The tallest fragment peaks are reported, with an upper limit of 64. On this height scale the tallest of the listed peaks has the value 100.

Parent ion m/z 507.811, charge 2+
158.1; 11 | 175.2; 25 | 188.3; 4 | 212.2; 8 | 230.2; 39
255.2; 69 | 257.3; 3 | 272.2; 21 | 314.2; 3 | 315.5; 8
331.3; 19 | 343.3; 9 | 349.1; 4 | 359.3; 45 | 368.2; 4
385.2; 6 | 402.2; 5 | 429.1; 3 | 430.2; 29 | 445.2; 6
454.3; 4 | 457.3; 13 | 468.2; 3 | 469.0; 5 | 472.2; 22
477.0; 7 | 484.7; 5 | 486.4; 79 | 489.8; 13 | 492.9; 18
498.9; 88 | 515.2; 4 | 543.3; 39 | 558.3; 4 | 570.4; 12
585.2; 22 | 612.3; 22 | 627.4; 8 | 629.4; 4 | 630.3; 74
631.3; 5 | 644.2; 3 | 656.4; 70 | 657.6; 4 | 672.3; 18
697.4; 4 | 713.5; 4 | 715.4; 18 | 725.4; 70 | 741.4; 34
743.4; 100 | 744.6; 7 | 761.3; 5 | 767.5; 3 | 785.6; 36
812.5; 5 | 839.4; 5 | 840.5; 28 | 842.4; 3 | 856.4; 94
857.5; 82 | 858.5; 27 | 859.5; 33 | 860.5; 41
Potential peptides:
1) [+229.1629]-EAISLPR (99%)
Chemical formula: C42[13C]4H80N11[15N]O13 | Protein: Kinesin-like protein (PAPYR_8701, A0ABQ8UFJ9) | Neutral mass: 1013.607 Da | Stretches of unproven order: none
Peak assignments: y(1)-NH3 at 158.1 | y(1) at 175.2 | y(2) at 272.2 | a(1) at 331.3 | b(1) at 359.3 | y(3)-NH3 at 368.2 | y(3) at 385.2 | a(2) at 402.2 | b(2) at 430.2 | y(4)-H2O at 454.3 | y(4) at 472.2 | parent-H2O^2 at 498.9 | a(3) at 515.2 | b(3) at 543.3 | y(5) at 585.2 | b(4)-H2O at 612.3 | b(4) at 630.3 | b(4) 13C at 631.3 | y(6) at 656.4 | y(6) 13C at 657.6 | a(5) at 715.4 | b(5)-H2O at 725.4 | b(5) at 743.4 | a(6) at 812.5 | b(6) at 840.5

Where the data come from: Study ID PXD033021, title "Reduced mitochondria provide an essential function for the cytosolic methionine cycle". Derived from Paratrimastix pyriformis. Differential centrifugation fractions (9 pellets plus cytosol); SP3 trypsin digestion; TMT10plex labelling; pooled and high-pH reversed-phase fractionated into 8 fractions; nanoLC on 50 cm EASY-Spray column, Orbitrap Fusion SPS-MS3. Experimental condition: material: cells; tmt channels: differential centrifugation subcellular fractions (LOPIT). Proteins were cut into peptides with trypsin. MS2 spectra: CID, acquired on Orbitrap Fusion. Expect fragment mass errors of up to 0.5 m/z.